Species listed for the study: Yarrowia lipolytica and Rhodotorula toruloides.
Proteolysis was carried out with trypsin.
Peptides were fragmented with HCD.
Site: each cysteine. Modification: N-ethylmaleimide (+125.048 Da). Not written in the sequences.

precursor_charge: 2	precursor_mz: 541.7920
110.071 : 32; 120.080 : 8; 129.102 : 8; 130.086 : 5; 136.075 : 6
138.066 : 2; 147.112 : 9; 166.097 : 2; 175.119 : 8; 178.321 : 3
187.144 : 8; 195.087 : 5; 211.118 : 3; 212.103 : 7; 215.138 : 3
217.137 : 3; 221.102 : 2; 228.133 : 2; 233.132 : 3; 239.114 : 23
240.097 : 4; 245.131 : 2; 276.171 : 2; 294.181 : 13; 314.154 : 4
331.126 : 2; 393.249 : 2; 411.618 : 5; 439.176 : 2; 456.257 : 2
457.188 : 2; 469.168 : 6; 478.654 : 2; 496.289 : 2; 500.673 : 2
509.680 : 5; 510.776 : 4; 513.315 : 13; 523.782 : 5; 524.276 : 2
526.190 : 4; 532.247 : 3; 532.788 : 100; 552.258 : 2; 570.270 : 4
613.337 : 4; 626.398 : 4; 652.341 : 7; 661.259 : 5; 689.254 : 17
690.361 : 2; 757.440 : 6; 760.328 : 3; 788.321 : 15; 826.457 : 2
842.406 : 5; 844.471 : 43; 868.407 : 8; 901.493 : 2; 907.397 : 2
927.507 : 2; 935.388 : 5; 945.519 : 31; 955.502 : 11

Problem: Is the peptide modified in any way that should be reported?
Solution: No reportable modification.

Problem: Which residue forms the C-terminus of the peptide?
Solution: Arginine, i.e. R.

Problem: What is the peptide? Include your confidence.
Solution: HTSMIPLQR
Probability correct: 99%
Also possible: -

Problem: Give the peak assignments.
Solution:
immonium H: 110.07
y1: 175.12
a2: 211.12
MI-CO internal: 217.14
b2-H2O: 221.10
b2: 239.11
MI internal: 245.13
b4-H2O: 439.18
b4: 457.19
y4-NH3: 496.29
y4: 513.32
p-H2O²⁺: 532.79
b5-H2O: 552.26
b5: 570.27
y5: 626.40
y6: 757.44
y7-H2O: 826.46
y7: 844.47
y8-H2O: 927.51
y8: 945.52

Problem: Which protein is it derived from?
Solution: 2,4-dienoyl-CoA reductase [(3E)-enoyl-CoA-producing] (FGENESH: predicted gene_3.418, A0A0K3CFX8, Rhodotorula toruloides), residues 476 to 484; number of other genes with the same peptide: 3.

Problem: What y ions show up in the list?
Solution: y1, y4, y5, y6, y7 and y8.

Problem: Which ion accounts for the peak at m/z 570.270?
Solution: The ion b5 accounts for m/z 570.270: the first 5 residues (HTSMI), charge 1+.